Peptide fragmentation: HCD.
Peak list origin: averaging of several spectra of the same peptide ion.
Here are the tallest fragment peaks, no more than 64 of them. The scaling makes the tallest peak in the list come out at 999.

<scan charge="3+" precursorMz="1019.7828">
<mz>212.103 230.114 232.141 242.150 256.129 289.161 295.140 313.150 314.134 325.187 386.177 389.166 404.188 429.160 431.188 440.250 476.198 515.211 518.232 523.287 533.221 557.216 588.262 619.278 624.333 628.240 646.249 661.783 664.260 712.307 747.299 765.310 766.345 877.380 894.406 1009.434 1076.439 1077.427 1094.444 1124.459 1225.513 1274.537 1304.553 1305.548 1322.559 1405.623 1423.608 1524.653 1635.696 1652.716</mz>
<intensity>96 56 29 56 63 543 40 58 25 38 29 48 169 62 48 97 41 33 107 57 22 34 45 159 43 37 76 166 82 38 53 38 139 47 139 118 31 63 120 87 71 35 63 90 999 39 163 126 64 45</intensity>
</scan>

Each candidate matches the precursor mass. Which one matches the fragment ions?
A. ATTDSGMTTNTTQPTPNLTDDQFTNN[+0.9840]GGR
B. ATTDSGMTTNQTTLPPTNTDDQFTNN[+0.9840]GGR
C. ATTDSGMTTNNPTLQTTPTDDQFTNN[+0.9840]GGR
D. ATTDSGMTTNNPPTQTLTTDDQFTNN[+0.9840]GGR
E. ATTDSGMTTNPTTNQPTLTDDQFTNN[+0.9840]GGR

C, that is, ATTDSGMTTNNPTLQTTPTDDQFTNN[+0.9840]GGR.

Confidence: very high
Fragment ions: y12 (1322.559), y3 (289.161), y4 (404.188), y12(2+) (661.783), y13 (1423.608), y6 (619.278), y7 (766.345), y8 (894.406), y14 (1524.653), b11 (1094.444), y9 (1009.434), y5 (518.232), int(PTLQ) (440.250), int(NP) (212.103), y12-18 iso1 (1305.548), y10 (1124.459), b7 (664.260), b7-18 (646.249), y11 (1225.513), y15-17 (1635.696), b3-18 (256.129), y12-18 (1304.553), int(PTDD) (429.160), int(NPT) (313.150), int(QT) (230.114), int(LQ) (242.150), b8-18 (747.299), int(TTNN) (431.188), b4 (389.166), y8-17 (877.380), y15 (1652.716), b5 (476.198), int(NPT-18) (295.140), b14 (1405.623), b8 (765.310), y13(2+) (712.307), b13-18 (1274.537), int(PTDDQ) (557.216), b6-18 (515.211), b11-18 (1076.439), y4-18 (386.177), y2 (232.141), int(PTD) (314.134), b6 (533.221)